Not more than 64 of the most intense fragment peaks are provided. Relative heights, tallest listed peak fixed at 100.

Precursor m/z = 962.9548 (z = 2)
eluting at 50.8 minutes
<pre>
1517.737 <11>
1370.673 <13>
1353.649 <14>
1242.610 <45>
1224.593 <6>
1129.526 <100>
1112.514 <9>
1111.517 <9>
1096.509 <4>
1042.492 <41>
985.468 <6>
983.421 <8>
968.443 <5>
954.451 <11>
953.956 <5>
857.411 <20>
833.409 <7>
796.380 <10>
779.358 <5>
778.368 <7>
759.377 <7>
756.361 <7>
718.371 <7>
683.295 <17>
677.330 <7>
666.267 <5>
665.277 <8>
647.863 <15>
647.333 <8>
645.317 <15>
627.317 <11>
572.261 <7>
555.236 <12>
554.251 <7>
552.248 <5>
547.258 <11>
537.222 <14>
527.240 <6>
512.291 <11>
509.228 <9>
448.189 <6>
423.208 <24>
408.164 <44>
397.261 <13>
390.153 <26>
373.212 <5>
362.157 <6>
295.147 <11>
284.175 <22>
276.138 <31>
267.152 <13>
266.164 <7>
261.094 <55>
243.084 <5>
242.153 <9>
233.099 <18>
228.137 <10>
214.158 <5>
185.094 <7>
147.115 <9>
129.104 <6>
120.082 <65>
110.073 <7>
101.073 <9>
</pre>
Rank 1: EMFFQISGQTEDDLHK
Estimated confidence: secure
Mods: none
Molecular formula: C84H125N21O29S
Theoretical neutral mass: 1923.8673 Da
Bonds covered: 14 of 15
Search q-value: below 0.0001
Stretches of unproven order: E1-M2
Fragment ions: [(147.12, "y1"), (284.18, "y2"), (397.26, "y3"), (512.29, "y4"), (627.32, "y5"), (756.36, "y6"), (857.41, "y7"), (985.47, "y8"), (1042.49, "y9"), (1129.53, "y10"), (1242.61, "y11"), (1370.67, "y12"), (1517.74, "y13"), (759.38, "y13^2"), (261.09, "b2"), (408.16, "b3"), (555.24, "b4"), (683.30, "b5"), (796.38, "b6"), (129.10, "y1-18"), (266.16, "y2-18"), (267.15, "y2-17"), (968.44, "y8-17"), (1111.52, "y10-18"), (1224.59, "y11-18"), (1353.65, "y12-17"), (677.33, "y12-17^2"), (243.08, "b2-18"), (390.15, "b3-18"), (537.22, "b4-18"), (665.28, "b5-18"), (666.27, "b5-17"), (778.37, "b6-18"), (779.36, "b6-17"), (233.10, "a2"), (527.24, "a4"), (953.96, "precursor-18^2"), (214.16, "internal-QI-28"), (242.15, "internal-QI"), (276.14, "internal-FQ"), (295.15, "internal-FF"), (423.21, "internal-FFQ"), (554.25, "internal-MFFQ"), (101.07, "imm. Q"), (110.07, "imm. H"), (120.08, "imm. F"), (1112.51, "y10-18 M+1")]

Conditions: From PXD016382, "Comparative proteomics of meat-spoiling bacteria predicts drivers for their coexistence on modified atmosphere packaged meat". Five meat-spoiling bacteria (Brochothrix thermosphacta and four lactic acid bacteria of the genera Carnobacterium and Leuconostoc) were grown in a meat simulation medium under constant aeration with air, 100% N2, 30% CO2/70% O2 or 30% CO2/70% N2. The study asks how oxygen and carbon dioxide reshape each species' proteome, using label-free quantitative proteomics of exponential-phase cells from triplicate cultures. Experimental condition: material: bacterial cells; medium: meat simulation medium; time: exponential growth phase. Protease for the digest: trypsin. Spectra were recorded on Q Exactive HF-X using HCD fragmentation.